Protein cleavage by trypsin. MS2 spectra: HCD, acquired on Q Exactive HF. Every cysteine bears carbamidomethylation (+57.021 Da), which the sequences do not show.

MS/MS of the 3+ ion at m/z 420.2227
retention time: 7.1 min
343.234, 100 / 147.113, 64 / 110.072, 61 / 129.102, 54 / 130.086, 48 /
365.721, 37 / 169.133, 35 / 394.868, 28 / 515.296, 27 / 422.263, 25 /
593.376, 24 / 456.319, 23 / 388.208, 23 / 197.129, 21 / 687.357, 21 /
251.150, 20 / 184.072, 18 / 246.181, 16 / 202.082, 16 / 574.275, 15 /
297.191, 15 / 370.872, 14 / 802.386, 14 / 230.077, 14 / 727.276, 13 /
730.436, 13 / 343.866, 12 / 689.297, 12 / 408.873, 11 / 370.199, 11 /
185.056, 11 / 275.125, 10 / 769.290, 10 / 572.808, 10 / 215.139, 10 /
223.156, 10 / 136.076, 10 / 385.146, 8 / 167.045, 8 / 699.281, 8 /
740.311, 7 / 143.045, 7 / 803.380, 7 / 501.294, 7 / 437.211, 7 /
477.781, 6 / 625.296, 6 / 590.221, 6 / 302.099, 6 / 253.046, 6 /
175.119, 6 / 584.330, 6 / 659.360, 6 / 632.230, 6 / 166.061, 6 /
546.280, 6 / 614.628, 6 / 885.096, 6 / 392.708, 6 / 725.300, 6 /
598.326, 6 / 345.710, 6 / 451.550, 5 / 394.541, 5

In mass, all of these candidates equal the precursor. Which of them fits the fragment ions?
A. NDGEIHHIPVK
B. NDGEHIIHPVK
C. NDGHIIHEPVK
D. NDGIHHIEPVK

NDGEIHHIPVK, labeled A. Ion matches (b and y): 12 for A, 9 for B, 6 for C and 6 for D.

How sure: 0.99
Assignments:
| m/z | ion |
|---|---|
| 147.113 | y1 |
| 246.181 | y2 |
| 343.234 | y3 |
| 456.319 | y4 |
| 593.376 | y5 |
| 297.191 | y5++ |
| 730.436 | y6 |
| 365.721 | y6++ |
| 422.263 | y7++ |
| 515.296 | y9++ |
| 343.866 | y9+++ |
| 572.808 | y10++ |
| 230.077 | b2 |
| 129.102 | y1-H2O |
| 130.086 | y1-NH3 |
| 477.781 | y8-H2O++ |
| 202.082 | a2 |
| 169.133 | PV-CO internal |
| 197.129 | PV internal |
| 223.156 | IH-CO internal |
| 251.150 | IH internal |
| 275.125 | HH internal |
| 302.099 | DGE internal |
| 388.208 | IHH internal |
| 437.211 | GEIH internal |
| 501.294 | IHHI internal |
| 110.072 | imm H |